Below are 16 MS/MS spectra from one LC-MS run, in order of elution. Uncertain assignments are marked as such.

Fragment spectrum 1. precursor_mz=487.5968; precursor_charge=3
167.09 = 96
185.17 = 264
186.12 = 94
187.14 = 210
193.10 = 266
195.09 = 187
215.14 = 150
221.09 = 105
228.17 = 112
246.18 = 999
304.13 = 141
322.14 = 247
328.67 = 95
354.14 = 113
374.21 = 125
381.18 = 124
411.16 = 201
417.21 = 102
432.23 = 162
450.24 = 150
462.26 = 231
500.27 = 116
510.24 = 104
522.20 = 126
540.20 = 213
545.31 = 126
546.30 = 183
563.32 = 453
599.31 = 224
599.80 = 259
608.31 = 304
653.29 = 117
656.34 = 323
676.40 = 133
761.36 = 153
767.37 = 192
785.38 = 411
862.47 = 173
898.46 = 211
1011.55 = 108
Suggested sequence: KGYTLIEGHTDVK, 99%
Monoisotopic mass: 1459.7671 Da
Intensity explained: 81%
Measured neutral mass: 1459.769 Da
Order not fixed by the main ion series: K1-G2, Y3-T4, T10-D11, V12-K13
Ions assigned: 167.09 int(GH-CO), 186.12 b2, 187.14 int(TL-CO), 193.10 int(GY-CO), 195.09 int(GH), 215.14 int(TL), 221.09 int(GY), 228.17 y2-H2O, 246.18 y2, 304.13 int(GYT-H2O), 322.14 int(GYT), 328.67 y6++, 354.14 int(HTD), 411.16 int(GHTD), 432.23 b4-H2O, 450.24 b4, 462.26 y4, 500.27 b9++, 545.31 b5-H2O, 563.32 b5, 599.31 y5, 599.80 b11-NH3++, 608.31 b11++, 656.34 y6, 676.40 b6, 767.37 y7-H2O, 785.38 y7, 862.47 b8, 898.46 y8, 1011.55 y9

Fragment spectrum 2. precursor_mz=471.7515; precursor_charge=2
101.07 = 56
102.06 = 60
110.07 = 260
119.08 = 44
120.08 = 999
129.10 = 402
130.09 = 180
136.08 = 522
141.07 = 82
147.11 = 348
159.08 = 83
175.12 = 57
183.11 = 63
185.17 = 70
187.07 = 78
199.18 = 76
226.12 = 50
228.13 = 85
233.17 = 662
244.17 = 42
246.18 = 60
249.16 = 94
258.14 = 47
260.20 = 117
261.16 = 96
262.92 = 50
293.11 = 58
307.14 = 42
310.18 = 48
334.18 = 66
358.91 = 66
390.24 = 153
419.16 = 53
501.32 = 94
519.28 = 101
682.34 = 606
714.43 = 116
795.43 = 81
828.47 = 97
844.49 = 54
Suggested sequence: FIYEGSVK, 99%
Monoisotopic mass: 941.4858 Da
Intensity explained: 71%
Measured neutral mass: 941.488 Da
Order not fixed by the main ion series: G5-S6
Ions assigned: 102.06 Imm-E, 120.08 Imm-F, 129.10 y1-H2O, 130.09 y1-NH3, 136.08 Imm-Y, 147.11 y1, 159.08 int(EG-CO), 187.07 int(EG), 233.17 a2, 246.18 y2, 261.16 b2, 293.11 int(YE), 390.24 y4, 519.28 y5, 682.34 y6, 795.43 y7

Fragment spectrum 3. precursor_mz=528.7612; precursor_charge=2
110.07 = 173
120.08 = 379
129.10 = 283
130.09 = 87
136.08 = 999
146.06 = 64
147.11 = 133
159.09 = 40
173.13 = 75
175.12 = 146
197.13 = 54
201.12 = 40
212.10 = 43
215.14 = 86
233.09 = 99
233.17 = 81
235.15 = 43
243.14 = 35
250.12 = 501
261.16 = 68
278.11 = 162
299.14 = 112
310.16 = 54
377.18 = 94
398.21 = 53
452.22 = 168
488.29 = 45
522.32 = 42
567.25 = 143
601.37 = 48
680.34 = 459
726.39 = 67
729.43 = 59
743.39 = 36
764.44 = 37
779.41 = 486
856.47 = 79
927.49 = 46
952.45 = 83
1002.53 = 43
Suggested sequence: NYVLDNYR, 99%
Monoisotopic mass: 1055.5036 Da
Intensity explained: 55%
Measured neutral mass: 1055.508 Da
Order not fixed by the main ion series: N1-Y2, N6-Y7
Ions assigned: 136.08 Imm-Y, 175.12 y1, 250.12 a2, 278.11 b2, 377.18 b3, 452.22 y3, 567.25 y4, 680.34 y5, 779.41 y6

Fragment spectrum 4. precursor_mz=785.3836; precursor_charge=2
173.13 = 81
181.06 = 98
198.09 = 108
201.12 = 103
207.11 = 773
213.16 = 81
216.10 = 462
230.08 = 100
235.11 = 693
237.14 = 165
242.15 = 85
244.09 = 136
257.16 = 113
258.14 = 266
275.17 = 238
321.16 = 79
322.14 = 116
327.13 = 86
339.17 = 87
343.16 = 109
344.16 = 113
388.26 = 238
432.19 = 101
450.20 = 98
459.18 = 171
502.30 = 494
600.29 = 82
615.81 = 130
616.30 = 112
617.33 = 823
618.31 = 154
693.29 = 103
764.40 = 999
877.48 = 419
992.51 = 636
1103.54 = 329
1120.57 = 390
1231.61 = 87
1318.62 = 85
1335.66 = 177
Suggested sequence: SFSQNTNLHTHQR, 90%
Monoisotopic mass: 1568.7444 Da
Intensity explained: 33%
Measured neutral mass: 1568.753 Da
Order not fixed by the main ion series: S1-F2, N5-R13
Ions assigned: 207.11 a2, 235.11 b2, 322.14 b3, 344.16 int(QNT), 432.19 b4-H2O, 450.20 b4, 615.81 y10-H2O++, 616.30 y10-NH3++, 1103.54 y9-NH3, 1120.57 y9, 1231.61 y10-NH3, 1318.62 y11-NH3, 1335.66 y11

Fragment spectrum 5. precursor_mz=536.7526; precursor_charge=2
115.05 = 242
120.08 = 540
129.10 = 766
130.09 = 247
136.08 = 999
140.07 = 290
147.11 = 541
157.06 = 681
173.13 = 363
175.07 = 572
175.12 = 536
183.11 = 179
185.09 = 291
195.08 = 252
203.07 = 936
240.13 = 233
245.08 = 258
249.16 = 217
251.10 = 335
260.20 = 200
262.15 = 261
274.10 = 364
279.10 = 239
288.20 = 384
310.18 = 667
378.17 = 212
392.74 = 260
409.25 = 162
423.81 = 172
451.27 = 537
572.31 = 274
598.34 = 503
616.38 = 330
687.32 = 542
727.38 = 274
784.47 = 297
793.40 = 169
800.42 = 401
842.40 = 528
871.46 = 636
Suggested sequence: ETDEFYLR, 99%
Monoisotopic mass: 1071.4873 Da
Intensity explained: 27%
Measured neutral mass: 1071.491 Da
Order not fixed by the main ion series: E1-T2
Ions assigned: 120.08 Imm-F, 136.08 Imm-Y, 175.12 y1, 288.20 y2, 451.27 y3, 598.34 y4, 727.38 y5, 842.40 y6
Further peaks fit a co-eluting peptide: SDALDYVYK (2+), giving 147.11 y1, 203.07 b2, 274.10 b3, 310.18 y2, 409.25 y3, 572.31 y4, 800.42 y6, 871.46 y7

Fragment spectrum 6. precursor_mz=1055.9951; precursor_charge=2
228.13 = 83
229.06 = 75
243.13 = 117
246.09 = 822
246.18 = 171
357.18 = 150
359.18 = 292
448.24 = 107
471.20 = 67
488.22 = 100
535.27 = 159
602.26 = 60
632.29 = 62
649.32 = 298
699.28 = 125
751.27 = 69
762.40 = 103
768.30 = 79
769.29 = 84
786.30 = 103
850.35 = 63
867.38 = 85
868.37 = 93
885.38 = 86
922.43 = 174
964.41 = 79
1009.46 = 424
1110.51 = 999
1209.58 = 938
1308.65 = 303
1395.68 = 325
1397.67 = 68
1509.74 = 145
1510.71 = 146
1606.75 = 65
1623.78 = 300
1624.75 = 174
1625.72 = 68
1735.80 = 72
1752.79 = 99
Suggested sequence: MNLENNSVVTSC[Carbamidomethyl]INSSDVK, 99%
Monoisotopic mass: 2109.9671 Da
Intensity explained: 85%
Measured neutral mass: 2109.976 Da
Order not fixed by the main ion series: M1-N2, S16-D17, V18-K19
Ions assigned: 228.13 int(NL), 229.06 b2-NH3, 243.13 int(LE), 246.09 b2, 246.18 y2, 357.18 int(NLE), 359.18 b3, 448.24 y4, 488.22 b4, 535.27 y5, 602.26 b5, 632.29 y6-NH3, 649.32 y6, 699.28 b6-NH3, 762.40 y7, 786.30 b7-NH3, 885.38 b8-NH3, 922.43 y8, 1009.46 y9, 1110.51 y10, 1209.58 y11, 1308.65 y12, 1395.68 y13, 1509.74 y14, 1606.75 y15-NH3, 1623.78 y15, 1735.80 y16-NH3

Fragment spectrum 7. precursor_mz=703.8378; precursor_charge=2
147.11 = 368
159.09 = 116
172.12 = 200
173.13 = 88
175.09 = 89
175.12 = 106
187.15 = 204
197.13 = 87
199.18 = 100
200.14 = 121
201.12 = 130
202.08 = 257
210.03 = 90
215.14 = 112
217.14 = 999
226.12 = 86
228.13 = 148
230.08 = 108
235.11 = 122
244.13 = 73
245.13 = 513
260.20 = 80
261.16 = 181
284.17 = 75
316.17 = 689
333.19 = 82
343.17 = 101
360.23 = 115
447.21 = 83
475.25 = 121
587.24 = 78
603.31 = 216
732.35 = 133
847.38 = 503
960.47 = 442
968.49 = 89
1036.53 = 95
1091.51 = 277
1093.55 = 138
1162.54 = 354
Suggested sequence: MLAMIDEGADVNK, 99%
Monoisotopic mass: 1405.6581 Da
Intensity explained: 65%
Measured neutral mass: 1405.661 Da
Order not fixed by the main ion series: M1-L2, G8-A9
Ions assigned: 147.11 y1, 217.14 a2, 244.13 y2-NH3, 245.13 b2, 261.16 y2, 316.17 b3, 343.17 int(GADV), 360.23 y3, 447.21 b4, 475.25 y4, 603.31 y6, 732.35 y7, 847.38 y8, 960.47 y9, 1091.51 y10, 1162.54 y11

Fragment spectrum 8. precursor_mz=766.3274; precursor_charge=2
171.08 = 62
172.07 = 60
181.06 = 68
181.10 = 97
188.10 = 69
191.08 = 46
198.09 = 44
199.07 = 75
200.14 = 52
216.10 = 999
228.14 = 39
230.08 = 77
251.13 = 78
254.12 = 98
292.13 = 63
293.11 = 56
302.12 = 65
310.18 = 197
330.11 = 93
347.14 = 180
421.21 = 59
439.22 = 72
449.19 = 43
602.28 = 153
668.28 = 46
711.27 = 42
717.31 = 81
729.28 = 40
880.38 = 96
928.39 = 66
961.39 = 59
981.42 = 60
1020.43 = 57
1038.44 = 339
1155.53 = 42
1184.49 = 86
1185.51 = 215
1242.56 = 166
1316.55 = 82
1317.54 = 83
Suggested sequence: TNMFGTYDYEYK, 99%
Monoisotopic mass: 1530.6337 Da
Intensity explained: 64%
Measured neutral mass: 1530.640 Da
Order not fixed by the main ion series: T1-N2, T6-Y7, Y11-K12
Ions assigned: 188.10 a2, 198.09 b2-H2O, 199.07 b2-NH3, 216.10 b2, 293.11 int(YE), 310.18 y2, 330.11 b3-NH3, 347.14 b3, 421.21 y3-H2O, 439.22 y3, 602.28 y4, 717.31 y5, 981.42 y7, 1020.43 y8-H2O, 1038.44 y8, 1185.51 y9, 1316.55 y10

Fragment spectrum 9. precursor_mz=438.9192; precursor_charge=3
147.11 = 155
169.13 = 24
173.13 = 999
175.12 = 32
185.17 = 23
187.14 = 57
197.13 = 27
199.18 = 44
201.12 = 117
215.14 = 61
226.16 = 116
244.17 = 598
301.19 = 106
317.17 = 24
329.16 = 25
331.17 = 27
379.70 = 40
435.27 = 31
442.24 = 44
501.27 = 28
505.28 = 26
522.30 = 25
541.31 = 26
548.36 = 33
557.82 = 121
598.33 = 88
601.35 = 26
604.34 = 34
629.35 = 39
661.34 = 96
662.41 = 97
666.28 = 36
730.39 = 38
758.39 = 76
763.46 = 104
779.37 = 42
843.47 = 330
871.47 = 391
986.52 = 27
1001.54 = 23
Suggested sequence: SILEDRFPIPK, 99%
Monoisotopic mass: 1313.7343 Da
Intensity explained: 53%
Measured neutral mass: 1313.736 Da
Order not fixed by the main ion series: S1-I2, E4-R6, F7-I9
Ions assigned: 147.11 y1, 173.13 a2, 201.12 b2, 226.16 y2-H2O, 244.17 y2, 301.19 y5++, 501.27 y8++, 557.82 y9++, 1001.54 y8

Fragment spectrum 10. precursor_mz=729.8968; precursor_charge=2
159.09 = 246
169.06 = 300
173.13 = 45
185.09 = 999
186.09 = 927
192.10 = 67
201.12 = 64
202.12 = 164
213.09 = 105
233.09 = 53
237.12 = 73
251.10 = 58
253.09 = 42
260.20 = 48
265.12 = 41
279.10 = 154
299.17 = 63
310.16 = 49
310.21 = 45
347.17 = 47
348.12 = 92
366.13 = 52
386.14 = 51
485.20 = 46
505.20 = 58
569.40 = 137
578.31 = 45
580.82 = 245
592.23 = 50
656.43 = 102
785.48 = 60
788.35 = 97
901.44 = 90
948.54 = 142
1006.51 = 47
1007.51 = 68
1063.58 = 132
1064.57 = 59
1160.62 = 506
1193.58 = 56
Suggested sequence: GQIPDYESPVILK, 99%
Monoisotopic mass: 1457.7766 Da
Intensity explained: 70%
Measured neutral mass: 1457.779 Da
Order not fixed by the main ion series: G1-Q2, P4-D5, P9-I11, L12-K13
Ions assigned: 169.06 b2-NH3, 185.09 int(SP), 186.09 b2, 213.09 int(PD), 251.10 int(DY-CO), 260.20 y2, 279.10 int(DY), 299.17 b3, 310.21 int(PVI), 505.20 int(PDYE), 569.40 y5, 580.82 y10++, 592.23 int(PDYES), 656.43 y6, 785.48 y7, 948.54 y8, 1160.62 y10

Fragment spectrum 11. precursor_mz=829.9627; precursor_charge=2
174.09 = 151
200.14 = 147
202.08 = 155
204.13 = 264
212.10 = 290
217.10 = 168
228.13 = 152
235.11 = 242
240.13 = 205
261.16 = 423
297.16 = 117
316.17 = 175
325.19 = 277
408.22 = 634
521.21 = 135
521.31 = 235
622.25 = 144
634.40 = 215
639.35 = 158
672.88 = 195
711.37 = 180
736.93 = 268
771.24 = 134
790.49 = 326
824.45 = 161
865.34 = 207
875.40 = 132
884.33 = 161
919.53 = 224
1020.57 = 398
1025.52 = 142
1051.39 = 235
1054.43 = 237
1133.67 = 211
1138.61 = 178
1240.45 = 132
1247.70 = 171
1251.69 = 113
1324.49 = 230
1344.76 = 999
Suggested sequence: GEKPNLTEGVIIFGGK, 99%
Monoisotopic mass: 1657.9039 Da
Intensity explained: 66%
Measured neutral mass: 1657.911 Da
Order not fixed by the main ion series: G1-E2, G9-V10, G15-K16
Ions assigned: 200.14 int(NL-CO), 204.13 y2, 212.10 int(PN), 228.13 int(NL), 261.16 y3, 297.16 b3-H2O, 325.19 int(PNL), 408.22 y4, 521.31 y5, 634.40 y6, 639.35 b6, 672.88 y13++, 736.93 y14++, 790.49 y8, 919.53 y9, 1020.57 y10, 1025.52 b10, 1133.67 y11, 1138.61 b11, 1247.70 y12, 1251.69 b12, 1344.76 y13

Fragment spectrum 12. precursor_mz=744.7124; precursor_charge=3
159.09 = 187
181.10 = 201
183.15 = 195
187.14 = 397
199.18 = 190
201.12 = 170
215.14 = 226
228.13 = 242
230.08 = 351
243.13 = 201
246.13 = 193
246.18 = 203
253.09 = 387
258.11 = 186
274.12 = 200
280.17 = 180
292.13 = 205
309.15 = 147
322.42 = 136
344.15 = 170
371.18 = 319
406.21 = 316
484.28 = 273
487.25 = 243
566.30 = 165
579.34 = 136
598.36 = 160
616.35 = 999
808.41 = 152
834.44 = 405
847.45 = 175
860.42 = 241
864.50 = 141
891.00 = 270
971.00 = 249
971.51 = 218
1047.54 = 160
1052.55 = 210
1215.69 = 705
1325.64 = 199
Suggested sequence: AGYC[Carbamidomethyl]LVESHPEIFIPLC[Carbamidomethyl]VK, 90%
Monoisotopic mass: 2231.1119 Da
Intensity explained: 40%
Measured neutral mass: 2231.115 Da
Order not fixed by the main ion series: A1-G2, V6-H9, P10-I14, P15-L16, V18-K19
Ions assigned: 246.18 y2, 274.12 b3-H2O, 292.13 b3, 371.18 int(PLC[Carbamidomethyl]), 406.21 y3, 616.35 y5, 834.44 y14++, 891.00 y15++, 971.00 y16++, 1052.55 y17++, 1215.69 y10

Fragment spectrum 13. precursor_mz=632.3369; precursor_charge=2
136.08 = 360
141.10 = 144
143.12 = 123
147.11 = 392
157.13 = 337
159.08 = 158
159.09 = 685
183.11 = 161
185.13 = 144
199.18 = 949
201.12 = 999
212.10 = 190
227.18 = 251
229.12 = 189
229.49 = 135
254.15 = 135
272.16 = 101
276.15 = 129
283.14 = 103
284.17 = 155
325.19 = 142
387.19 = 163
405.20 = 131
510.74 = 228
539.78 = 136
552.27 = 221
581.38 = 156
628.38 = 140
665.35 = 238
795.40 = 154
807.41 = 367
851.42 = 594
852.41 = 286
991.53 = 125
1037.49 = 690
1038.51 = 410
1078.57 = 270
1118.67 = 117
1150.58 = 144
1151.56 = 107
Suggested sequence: LLWGELFEEK, 99%
Monoisotopic mass: 1262.6547 Da
Intensity explained: 44%
Measured neutral mass: 1262.659 Da
Order not fixed by the main ion series: G4-E5
Ions assigned: 147.11 y1, 159.09 Imm-W, 199.18 a2, 227.18 b2, 276.15 y2, 405.20 y3, 510.74 y8-NH3++, 552.27 y4, 665.35 y5, 851.42 y7, 1037.49 y8, 1150.58 y9

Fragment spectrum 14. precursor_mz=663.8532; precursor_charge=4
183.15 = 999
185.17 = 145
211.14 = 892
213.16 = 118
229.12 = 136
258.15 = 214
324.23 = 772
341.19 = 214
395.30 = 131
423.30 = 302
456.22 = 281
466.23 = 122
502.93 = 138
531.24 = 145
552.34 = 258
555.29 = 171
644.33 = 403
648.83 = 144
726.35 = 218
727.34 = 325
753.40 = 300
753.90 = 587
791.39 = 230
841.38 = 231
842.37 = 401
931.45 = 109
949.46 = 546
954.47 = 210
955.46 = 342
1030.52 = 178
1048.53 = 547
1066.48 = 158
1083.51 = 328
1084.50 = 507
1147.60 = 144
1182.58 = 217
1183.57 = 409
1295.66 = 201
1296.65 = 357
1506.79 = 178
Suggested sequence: SKGEELFTGVVPILVELDGDVNGHK, 99%
Monoisotopic mass: 2651.3806 Da
Intensity explained: 49%
Measured neutral mass: 2651.384 Da
Order not fixed by the main ion series: S1-E5, T8-G9, P12-I13, G19-N22, G23-K25
Ions assigned: 258.15 int(TGV), 324.23 int(PIL), 341.19 y3, 423.30 int(VPIL), 466.23 b9-H2O++, 531.24 b5, 552.34 int(PILVE), 644.33 b6, 726.35 y7, 753.40 y14++, 791.39 b7, 841.38 y8, 931.45 b9-H2O, 949.46 b9, 954.47 y9, 1030.52 b10-H2O, 1048.53 b10, 1066.48 y10-NH3, 1083.51 y10, 1147.60 b11, 1182.58 y11, 1295.66 y12

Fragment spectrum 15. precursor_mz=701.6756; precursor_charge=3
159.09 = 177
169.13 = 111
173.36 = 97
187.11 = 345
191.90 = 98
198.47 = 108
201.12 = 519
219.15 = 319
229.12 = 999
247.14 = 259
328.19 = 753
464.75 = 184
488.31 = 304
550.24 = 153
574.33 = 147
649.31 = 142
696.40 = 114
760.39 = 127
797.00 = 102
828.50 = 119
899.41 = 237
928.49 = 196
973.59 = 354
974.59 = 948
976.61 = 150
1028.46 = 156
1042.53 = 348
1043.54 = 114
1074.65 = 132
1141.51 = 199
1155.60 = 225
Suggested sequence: DVDYAIATLLESYVSC[Carbamidomethyl]QR, 90%
Monoisotopic mass: 2101.9990 Da
Intensity explained: 15%
Measured neutral mass: 2102.005 Da
Order not fixed by the main ion series: D1-L9, S12-Y13, S15-R18
Ions assigned: 187.11 a2, 550.24 y4, 649.31 y5, 899.41 y7, 1028.46 y8, 1141.51 y9

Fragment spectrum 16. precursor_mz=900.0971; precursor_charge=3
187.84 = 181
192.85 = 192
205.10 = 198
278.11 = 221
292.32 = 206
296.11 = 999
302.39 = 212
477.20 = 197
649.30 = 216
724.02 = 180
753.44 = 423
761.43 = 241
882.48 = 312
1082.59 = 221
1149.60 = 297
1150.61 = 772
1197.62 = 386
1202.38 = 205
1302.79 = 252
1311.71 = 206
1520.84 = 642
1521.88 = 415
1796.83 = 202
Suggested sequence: C[Carbamidomethyl]YPTYDFAC[Carbamidomethyl]PIIDSIEGVTHALR, 60%; or something unlisted, 40%
Measured neutral mass: 2697.269 Da
Ions assigned: 296.11 a2, 477.20 int(PTYD), 753.44 y7, 882.48 y8, 1082.59 y10, 1197.62 y11, 1520.84 y14

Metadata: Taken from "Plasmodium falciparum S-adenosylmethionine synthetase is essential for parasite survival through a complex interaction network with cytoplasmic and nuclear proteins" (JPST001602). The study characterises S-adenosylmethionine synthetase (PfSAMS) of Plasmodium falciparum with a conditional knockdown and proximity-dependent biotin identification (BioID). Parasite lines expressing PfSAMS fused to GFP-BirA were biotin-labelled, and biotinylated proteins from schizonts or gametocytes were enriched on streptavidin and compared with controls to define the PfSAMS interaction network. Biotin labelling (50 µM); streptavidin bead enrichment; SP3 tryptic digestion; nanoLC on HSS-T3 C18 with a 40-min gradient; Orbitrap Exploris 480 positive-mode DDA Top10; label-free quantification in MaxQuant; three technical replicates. Conditions of this sample: organism: Plasmodium falciparum; strain: NF54; extract: streptavidin pull-down of biotinylated proteins; method: nanoLC-MS/MS Orbitrap Exploris 480 DDA positive mode. Proteins were digested with trypsin. Fragmented using HCD.